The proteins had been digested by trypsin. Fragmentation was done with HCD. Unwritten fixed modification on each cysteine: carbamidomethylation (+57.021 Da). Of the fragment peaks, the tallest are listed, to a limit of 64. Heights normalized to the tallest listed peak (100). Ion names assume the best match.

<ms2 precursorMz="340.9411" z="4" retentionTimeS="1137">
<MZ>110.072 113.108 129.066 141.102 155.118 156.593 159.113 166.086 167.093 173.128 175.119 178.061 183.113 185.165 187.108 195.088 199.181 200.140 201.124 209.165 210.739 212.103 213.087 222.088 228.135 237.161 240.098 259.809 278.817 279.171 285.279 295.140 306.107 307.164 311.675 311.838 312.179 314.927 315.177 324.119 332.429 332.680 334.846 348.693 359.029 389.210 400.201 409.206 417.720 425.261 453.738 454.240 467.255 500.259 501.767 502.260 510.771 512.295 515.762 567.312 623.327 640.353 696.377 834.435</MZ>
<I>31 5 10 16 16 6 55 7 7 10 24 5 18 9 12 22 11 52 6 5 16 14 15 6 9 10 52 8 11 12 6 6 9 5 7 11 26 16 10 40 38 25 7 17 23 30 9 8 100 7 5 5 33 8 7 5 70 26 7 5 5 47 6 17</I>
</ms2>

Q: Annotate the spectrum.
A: y1 = 175.119; y2 = 312.179; y2²⁺ = 156.593; y3 = 425.261; y4 = 512.295; y5 = 640.353; y6²⁺ = 389.210; y6³⁺ = 259.809; y7 = 834.435; y7²⁺ = 417.720; y7³⁺ = 278.817; y8²⁺ = 467.255; y8³⁺ = 311.838; y9²⁺ = 510.771; y10²⁺ = 567.312; b2 = 228.135; y5-NH3 = 623.327; y5-H2O²⁺ = 311.675; y7-NH3²⁺ = 409.206; y9-H2O²⁺ = 501.767; y9-NH3²⁺ = 502.260; a2 = 200.140; int SV-CO = 159.113; int GH-CO = 167.093; int LS-CO = 173.128; int LS-H2O = 183.113; int SV = 187.108; int GH = 195.088; int LS = 201.124; immonium H = 110.072

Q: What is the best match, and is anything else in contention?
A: NLLSVGHQSLHR
Est. probability: 0.98

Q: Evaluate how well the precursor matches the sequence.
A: By calculation the m/z is 340.9416, which means an error of -1.3 ppm.

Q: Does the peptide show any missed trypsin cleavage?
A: None were missed.